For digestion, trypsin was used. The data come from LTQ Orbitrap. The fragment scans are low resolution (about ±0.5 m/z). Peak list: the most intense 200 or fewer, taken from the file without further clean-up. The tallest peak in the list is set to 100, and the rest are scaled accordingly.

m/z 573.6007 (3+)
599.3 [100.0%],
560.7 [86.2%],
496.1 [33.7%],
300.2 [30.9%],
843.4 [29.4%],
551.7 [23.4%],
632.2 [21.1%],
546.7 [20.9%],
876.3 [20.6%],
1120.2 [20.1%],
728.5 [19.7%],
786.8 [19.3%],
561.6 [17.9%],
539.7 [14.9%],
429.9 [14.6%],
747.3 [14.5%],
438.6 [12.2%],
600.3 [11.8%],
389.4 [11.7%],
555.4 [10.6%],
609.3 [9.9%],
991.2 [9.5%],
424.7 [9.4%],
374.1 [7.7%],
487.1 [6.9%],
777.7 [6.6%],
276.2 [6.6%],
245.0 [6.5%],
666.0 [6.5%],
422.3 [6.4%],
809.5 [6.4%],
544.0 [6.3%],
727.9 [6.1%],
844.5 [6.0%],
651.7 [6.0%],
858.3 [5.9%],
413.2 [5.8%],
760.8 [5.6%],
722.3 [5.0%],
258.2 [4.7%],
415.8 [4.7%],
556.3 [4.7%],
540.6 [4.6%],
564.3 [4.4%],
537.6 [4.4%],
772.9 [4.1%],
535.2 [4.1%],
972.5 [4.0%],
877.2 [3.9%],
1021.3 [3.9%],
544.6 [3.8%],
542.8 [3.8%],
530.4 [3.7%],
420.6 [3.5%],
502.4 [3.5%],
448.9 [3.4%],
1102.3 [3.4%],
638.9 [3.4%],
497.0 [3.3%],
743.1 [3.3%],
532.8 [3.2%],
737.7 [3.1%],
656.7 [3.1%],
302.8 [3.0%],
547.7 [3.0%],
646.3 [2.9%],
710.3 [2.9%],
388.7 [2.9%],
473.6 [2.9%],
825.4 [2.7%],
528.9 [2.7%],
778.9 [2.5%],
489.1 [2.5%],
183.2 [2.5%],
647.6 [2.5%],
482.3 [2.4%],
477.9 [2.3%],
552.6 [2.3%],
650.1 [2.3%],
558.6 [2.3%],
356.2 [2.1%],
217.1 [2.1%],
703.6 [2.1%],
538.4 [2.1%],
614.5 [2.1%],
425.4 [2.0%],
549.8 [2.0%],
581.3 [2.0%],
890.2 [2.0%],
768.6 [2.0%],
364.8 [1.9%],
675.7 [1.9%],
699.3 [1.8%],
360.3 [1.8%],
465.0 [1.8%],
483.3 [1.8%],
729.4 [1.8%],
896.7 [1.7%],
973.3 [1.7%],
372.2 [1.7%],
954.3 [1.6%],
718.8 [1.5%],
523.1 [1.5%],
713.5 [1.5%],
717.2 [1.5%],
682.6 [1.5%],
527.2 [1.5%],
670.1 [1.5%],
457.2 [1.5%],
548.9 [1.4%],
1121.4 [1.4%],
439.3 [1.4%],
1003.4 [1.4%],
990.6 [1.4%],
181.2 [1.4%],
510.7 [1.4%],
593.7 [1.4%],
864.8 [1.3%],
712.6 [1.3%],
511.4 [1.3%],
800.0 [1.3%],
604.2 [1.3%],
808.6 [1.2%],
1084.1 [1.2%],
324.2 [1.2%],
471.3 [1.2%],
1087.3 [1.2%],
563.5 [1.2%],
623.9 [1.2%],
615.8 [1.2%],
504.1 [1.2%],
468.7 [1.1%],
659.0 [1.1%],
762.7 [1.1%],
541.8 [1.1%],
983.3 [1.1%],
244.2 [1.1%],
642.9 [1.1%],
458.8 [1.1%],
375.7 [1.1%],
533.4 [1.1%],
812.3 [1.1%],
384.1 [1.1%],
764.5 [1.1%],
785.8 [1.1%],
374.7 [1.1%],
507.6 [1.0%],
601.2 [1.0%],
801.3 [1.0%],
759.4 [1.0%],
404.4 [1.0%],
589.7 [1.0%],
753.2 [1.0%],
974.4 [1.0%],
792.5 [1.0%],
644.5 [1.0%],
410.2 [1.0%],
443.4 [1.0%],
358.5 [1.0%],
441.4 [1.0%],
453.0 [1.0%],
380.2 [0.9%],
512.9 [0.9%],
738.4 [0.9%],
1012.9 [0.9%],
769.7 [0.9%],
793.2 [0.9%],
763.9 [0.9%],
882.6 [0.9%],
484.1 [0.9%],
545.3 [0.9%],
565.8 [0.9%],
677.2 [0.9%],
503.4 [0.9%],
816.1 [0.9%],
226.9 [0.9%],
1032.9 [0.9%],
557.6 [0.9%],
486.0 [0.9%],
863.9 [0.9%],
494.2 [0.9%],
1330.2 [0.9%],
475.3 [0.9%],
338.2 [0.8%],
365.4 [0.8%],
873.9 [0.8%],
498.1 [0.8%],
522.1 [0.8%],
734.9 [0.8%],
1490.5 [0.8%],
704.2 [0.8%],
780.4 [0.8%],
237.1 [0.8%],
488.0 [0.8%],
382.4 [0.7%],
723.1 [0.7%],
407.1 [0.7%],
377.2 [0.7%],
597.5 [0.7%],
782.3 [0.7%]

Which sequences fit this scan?
TYHMVDEDEPILEK
Confidence: 99%
Also possible: none close

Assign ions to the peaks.
y2 276.2 | y4 502.4 | y5 599.3 | y5²⁺ 300.2 | y6 728.5 | y7 843.4 | y7²⁺ 422.3 | y8 972.5 | y12²⁺ 727.9 | y13²⁺ 809.5 | b5 632.2 | b6 747.3 | b7 876.3 | b7²⁺ 438.6 | b8 991.2 | b8²⁺ 496.1 | b9 1120.2 | b9²⁺ 560.7 | b10²⁺ 609.3 | b12²⁺ 722.3 | b13²⁺ 786.8 | y7-H2O 825.4 | b7-H2O 858.3 | b7-H2O²⁺ 429.9 | b9-H2O 1102.3 | b9-H2O²⁺ 551.7 | y4 isotope 503.4 | y5 isotope 600.3 | y6 isotope 729.4 | y7 isotope 844.5 | b7 isotope 877.2 | y8 isotope 973.3 | b9 isotope 1121.4

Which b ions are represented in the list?
b5, b6, b7, b8, b9, b10, b12 and b13.

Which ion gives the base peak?
The peak at m/z 599.3 is the ion y5, which here means the last 5 residues (PILEK), charge 1+.

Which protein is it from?
Nucleosome assembly protein 1;1 (NAP1;1, Q5VND6), residues 197 to 210.